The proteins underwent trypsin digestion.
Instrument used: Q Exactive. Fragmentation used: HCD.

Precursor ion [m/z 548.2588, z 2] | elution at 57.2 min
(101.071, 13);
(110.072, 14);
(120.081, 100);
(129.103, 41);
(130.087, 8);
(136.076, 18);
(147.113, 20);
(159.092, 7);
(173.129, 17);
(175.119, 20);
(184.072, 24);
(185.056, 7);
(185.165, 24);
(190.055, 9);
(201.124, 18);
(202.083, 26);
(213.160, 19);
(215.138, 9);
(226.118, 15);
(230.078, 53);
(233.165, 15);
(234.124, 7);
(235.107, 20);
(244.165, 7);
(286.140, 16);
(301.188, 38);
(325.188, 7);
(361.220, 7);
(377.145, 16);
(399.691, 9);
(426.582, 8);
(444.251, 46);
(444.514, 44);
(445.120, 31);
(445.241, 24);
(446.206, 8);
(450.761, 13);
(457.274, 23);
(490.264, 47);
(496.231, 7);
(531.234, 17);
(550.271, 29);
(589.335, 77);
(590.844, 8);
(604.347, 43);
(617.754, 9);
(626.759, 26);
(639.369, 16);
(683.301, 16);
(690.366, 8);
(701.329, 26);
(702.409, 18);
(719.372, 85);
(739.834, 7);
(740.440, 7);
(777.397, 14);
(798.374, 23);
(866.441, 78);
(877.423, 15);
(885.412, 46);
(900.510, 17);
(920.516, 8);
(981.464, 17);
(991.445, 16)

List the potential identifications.
* NDFDFGVGPK, 99%

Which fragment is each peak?
120.08 imm. F
129.10 y1-H2O+
130.09 y1-NH3+
147.11 y1+
202.08 a2+
230.08 b2+
244.17 y2+
301.19 y3+
377.15 b3+
457.27 y5+
604.35 y6+
719.37 y7+
866.44 y8+
981.46 y9+

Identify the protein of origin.
Cysteine-rich secretory protein 3 (CRISP3, P54108), residues 121 to 130.

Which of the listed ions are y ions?
y1, y2, y3, y5, y6, y7, y8 and y9.